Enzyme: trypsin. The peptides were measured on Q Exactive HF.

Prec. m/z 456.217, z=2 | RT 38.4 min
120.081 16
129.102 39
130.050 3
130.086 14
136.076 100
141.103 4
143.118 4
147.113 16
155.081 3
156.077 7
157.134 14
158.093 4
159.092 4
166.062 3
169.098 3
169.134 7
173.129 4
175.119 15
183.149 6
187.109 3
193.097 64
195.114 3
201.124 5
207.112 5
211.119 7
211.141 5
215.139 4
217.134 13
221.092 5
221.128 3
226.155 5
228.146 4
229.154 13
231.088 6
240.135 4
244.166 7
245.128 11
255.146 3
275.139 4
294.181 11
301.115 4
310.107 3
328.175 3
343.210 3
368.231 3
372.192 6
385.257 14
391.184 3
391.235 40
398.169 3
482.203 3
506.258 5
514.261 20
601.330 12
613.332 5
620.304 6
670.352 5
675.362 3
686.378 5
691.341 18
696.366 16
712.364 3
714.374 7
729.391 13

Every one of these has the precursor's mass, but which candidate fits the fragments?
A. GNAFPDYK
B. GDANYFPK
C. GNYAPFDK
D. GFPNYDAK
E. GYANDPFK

The peptide is GYANDPFK (E). Count of matched b and y ions: 1 for A, 3 for B, 2 for C, 1 for D and 7 for E.

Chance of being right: 0.99
Peak annotations:
120.081  F immonium
129.102  y(1)-H2O+
130.086  y(1)-NH3+
136.076  Y immonium
147.113  y(1)+
193.097  a(2)+
217.134  internal PF-CO
221.092  b(2)+
245.128  internal PF
294.181  y(2)+
301.115  internal AND
391.235  y(3)+
398.169  internal ANDP
506.258  y(4)+
620.304  y(5)+
691.341  y(6)+